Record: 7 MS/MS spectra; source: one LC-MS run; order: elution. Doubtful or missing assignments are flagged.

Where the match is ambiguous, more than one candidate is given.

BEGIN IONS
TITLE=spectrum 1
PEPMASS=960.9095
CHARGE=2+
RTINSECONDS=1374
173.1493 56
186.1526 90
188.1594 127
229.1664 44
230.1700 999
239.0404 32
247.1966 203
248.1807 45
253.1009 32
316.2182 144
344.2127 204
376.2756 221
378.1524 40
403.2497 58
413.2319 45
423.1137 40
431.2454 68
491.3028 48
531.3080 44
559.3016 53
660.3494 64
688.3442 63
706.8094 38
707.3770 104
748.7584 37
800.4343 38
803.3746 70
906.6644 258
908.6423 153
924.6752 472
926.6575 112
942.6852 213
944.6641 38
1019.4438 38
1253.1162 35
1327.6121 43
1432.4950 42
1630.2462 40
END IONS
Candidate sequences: {"[TMT6plex]-NSQEDS[Phospho]EDSEDK[TMT6plex]": "85%", "[TMT6plex]-NSQEDSEDS[Phospho]EDK[TMT6plex]": "15%"}
Molecular formula: C67[13C]8H120N17[15N]2O37P; Bonds covered: 8 of 11; Taxon: Homo sapiens
Ions assigned for the leading candidate: 230.17 whole tag | 376.28 y1 | 344.21 b1 | 316.22 a1 | 707.38 y4 | 803.37 b5 | 431.25 b2 | 660.35 a4 | 688.34 b4 | 403.25 a2 | 559.30 b3 | 491.30 y2 | 413.23 b2-H2O | 531.31 a3

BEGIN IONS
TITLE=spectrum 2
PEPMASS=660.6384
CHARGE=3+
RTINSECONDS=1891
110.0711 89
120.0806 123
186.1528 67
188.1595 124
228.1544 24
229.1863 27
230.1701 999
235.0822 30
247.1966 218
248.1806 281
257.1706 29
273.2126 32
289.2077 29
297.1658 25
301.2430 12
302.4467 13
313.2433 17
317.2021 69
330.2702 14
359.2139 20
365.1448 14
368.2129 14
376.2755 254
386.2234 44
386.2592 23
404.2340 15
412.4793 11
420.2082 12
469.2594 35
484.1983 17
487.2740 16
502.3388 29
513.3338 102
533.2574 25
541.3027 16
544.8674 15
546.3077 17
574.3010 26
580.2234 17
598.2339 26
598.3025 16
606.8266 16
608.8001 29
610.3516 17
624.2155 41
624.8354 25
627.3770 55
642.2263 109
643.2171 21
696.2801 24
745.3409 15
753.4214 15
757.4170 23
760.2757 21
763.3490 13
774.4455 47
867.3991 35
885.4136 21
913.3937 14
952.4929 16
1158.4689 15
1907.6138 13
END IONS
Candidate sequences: {"[TMT6plex]-SS[Phospho]M[Oxidation]EM[Oxidation]EGIFNHK[TMT6plex]": "98%"}
Molecular formula: C75[13C]8H133N18[15N]2O29PS2; Bonds covered: 7 of 11; Taxon: Homo sapiens
Ions assigned: 230.17 whole tag | 376.28 y1 | 120.08 imm(F) | 513.33 y2 | 110.07 imm(H) | 317.20 b1 | 627.38 y3 | 774.45 y4 | 386.22 b2-H3PO4 | 289.21 a1 | 257.17 y2^2 | 533.26 b3-H3PO4 | 696.28 b4-CH4SO | 757.42 y4-NH3 | 760.28 b4 | 610.35 y3-NH3 | 484.20 b2

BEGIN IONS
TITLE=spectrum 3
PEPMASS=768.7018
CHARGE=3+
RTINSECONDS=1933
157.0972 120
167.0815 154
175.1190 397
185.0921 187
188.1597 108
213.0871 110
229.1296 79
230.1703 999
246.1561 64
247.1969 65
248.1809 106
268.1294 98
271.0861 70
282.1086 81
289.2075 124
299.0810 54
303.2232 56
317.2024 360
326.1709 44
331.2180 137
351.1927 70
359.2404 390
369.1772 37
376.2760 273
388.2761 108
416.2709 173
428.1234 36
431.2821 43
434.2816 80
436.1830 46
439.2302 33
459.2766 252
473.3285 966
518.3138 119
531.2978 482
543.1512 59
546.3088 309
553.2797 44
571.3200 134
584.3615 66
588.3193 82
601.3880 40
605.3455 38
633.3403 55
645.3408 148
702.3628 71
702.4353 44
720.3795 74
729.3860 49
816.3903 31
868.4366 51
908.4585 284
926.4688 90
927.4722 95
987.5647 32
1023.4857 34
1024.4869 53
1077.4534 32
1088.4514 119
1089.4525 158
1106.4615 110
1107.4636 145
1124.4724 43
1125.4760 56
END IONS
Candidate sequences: {"[TMT6plex]-TQSSSC[Carbamidomethyl]EDLPS[Phospho]TTQPK[TMT6plex]": "60%", "[TMT6plex]-TQSSSC[Carbamidomethyl]EDLPST[Phospho]TQPK[TMT6plex]": "25%", "[TMT6plex]-TQSSS[Phospho]C[Carbamidomethyl]EDLPSTTQPK[TMT6plex]": "10%"}
Taxon: Homo sapiens
Ions assigned for the leading candidate: 230.17 whole tag | 473.33 y2 | 546.31 b3 | 376.28 y1 | 459.28 b2 | 1107.46 b8-H2O isotope | 331.22 b1 | 518.31 a3 | 1106.46 b8-H2O | 720.38 b5 | 702.36 b5-H2O | 584.36 y3-NH3 | 1125.48 b8 isotope | 303.22 a1 | 633.34 b4 | 326.17 DLP internal | 702.44 y4 | 431.28 a2 | 1124.47 b8 | 601.39 y3 | 605.35 a4

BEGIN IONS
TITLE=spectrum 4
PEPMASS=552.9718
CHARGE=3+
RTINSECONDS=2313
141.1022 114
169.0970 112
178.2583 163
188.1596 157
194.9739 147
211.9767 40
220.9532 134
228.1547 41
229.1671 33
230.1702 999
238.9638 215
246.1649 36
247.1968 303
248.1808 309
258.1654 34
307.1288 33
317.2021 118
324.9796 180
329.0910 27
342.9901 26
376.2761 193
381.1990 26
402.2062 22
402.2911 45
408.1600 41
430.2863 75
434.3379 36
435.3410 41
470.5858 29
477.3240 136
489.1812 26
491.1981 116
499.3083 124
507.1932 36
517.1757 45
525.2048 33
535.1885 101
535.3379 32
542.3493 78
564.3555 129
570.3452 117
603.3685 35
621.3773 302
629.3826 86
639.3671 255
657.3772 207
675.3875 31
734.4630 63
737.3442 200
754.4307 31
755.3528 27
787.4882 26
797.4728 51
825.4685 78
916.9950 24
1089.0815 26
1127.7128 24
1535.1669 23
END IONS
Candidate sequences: {"[TMT6plex]-SLS[Phospho]ASPALGSTK[TMT6plex]": "95%", "[TMT6plex]-SLSAS[Phospho]PALGSTK[TMT6plex]": "5%"}
Molecular formula: C63[13C]8H124N15[15N]2O25P; Bonds covered: 8 of 11; Taxon: Homo sapiens
Ions assigned for the leading candidate: 230.17 whole tag | 621.38 y4 | 657.38 b5-H3PO4 | 737.34 b5-H2O | 376.28 y1 | 477.32 y2 | 564.36 y3 | 499.31 b3-H3PO4 | 317.20 b1 | 570.35 b4-H3PO4 | 825.47 b7-H3PO4 | 430.29 b2 | 734.46 y5 | 402.29 a2 | 603.37 y4-H2O | 754.43 b6-H3PO4 | 755.35 b5 | 787.49 y6-H2O

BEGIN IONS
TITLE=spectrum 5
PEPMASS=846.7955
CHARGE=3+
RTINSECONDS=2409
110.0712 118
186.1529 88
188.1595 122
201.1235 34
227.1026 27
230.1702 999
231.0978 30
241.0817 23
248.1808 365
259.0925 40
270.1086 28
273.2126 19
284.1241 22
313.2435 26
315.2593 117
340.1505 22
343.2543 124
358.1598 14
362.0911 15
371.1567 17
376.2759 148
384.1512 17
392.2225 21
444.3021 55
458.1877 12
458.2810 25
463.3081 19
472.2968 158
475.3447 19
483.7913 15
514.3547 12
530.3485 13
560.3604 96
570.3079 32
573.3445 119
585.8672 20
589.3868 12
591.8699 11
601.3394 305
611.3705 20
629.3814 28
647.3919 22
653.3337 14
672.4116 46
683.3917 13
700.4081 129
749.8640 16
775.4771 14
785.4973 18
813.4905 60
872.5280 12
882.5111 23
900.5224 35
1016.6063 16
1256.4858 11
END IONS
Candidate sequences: {"[TMT6plex]-IEEVLSPEGSPS[Phospho]K[TMT6plex]SPSK[TMT6plex]": "65%", "[TMT6plex]-IEEVLSPEGS[Phospho]PSK[TMT6plex]SPSK[TMT6plex]": "15%", "[TMT6plex]-IEEVLSPEGSPSK[TMT6plex]S[Phospho]PSK[TMT6plex]": "15%"}
Taxon: Homo sapiens
Ions assigned for the leading candidate: 230.17 whole tag | 601.34 b3 | 472.30 b2 | 376.28 y1 | 700.41 b4 | 343.25 b1 | 573.34 a3 | 315.26 a1 | 560.36 y3 | 813.49 b5 | 444.30 a2 | 672.41 a4 | 900.52 b6 | 629.38 y4-H2O | 882.51 b6-H2O | 284.12 PEG internal | 647.39 y4 | 340.15 EEV-H2O internal | 585.87 y7-H3PO4^2 | 463.31 y2 | 785.50 a5 | 371.16 SPEG internal | 358.16 EEV internal | 872.53 a6

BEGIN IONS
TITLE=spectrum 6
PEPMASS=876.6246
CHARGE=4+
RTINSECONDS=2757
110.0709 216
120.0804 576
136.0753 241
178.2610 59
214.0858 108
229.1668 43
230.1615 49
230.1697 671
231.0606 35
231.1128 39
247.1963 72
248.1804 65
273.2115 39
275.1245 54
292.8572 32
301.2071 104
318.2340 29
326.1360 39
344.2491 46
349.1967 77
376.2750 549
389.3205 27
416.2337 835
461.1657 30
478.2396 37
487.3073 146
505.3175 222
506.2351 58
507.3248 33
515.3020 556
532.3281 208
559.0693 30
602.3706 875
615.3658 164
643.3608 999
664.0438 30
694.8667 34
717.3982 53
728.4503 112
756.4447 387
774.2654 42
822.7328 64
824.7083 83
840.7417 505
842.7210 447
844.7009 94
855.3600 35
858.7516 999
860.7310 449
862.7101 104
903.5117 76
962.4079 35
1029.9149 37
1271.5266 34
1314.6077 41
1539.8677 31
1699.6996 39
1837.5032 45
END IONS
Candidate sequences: {"[TMT6plex]-ADVQLFM[Oxidation]DDDSYSHHS[Phospho]GLEY[Phospho]ADPEK[TMT6plex]": "15%", "[TMT6plex]-ADVQLFM[Oxidation]DDDS[Phospho]YSHHSGLEY[Phospho]ADPEK[TMT6plex]": "15%", "[TMT6plex]-ADVQLFM[Oxidation]DDDSYS[Phospho]HHSGLEY[Phospho]ADPEK[TMT6plex]": "10%", "[TMT6plex]-ADVQLFM[Oxidation]DDDS[Phospho]YSHHS[Phospho]GLEYADPEK[TMT6plex]": "10%"}
Ions assigned for the leading candidate: 643.36 b4 | 602.37 y3 | 416.23 b2 | 230.17 whole tag | 120.08 imm(F) | 515.30 b3 | 376.28 y1 | 756.44 b5 | 136.08 imm(Y) | 505.32 y2 | 110.07 imm(H) | 615.37 a4 | 487.31 a3 | 728.45 a5 | 301.21 b1 | 903.51 b6 | 275.12 HH internal | 717.40 y4 | 273.21 a1 | 231.06 DD internal

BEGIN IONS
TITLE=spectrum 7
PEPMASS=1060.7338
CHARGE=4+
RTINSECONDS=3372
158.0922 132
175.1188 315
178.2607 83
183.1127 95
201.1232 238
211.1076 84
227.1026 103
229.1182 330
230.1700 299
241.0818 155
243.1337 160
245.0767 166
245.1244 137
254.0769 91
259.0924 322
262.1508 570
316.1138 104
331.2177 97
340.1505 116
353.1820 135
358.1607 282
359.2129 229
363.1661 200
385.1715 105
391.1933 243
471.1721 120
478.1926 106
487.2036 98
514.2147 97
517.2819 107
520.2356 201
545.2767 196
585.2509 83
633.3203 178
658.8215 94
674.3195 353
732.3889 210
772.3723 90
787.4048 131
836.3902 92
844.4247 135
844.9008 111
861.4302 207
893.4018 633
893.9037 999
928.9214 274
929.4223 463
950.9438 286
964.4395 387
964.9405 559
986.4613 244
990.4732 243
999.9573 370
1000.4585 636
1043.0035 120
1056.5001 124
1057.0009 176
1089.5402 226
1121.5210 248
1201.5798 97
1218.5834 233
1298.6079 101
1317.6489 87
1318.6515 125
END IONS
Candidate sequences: {"[TMT6plex]-EGEELGEGERPEEDAAALELS[Phospho]SDEAVEVEEVIEESR": "55%", "[TMT6plex]-EGEELGEGERPEEDAAALELSS[Phospho]DEAVEVEEVIEESR": "45%"}
Taxon: Homo sapiens
Ions assigned for the leading candidate: 893.90 b14^2 isotope | 1000.46 b17^2 isotope | 893.40 b14^2 | 262.15 y2 | 964.94 b16^2 isotope | 929.42 b15^2 isotope | 964.44 b16^2 | 999.96 b17^2 | 674.32 b4 | 229.12 VE internal | 259.09 EE internal | 175.12 y1 | 230.17 whole tag | 358.16 EVE internal | 928.92 b15^2 | 391.19 y3 | 990.47 y8 | 201.12 VE-CO internal | 1218.58 y10 | 359.21 b1 | 1089.54 y9 | 732.39 y6 | 861.43 y7 | 520.24 y4 | 545.28 b3 | 633.32 y5 | 1057.00 b18^2 isotope | 245.08 ED internal | 243.13 EL internal | 241.08 EE-H2O internal | 245.12 y2-NH3 | 844.42 b6 | 158.09 y1-NH3 | 787.40 b5 | 1318.65 y11 isotope | 1056.50 b18^2 | 471.17 PEED internal | 340.15 EVE-H2O internal | 517.28 a3 | 316.11 GEE internal | 227.10 PE internal | 1298.61 b10-NH3 | 487.20 EVEE internal | 331.22 a1 | 1317.65 y11 | 211.11 VE-H2O internal

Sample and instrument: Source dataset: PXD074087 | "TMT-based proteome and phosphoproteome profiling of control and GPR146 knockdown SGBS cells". The origin of the sample is Homo sapiens. The digesting enzyme was trypsin. Data were collected with HCD fragmentation on Orbitrap Fusion Lumos.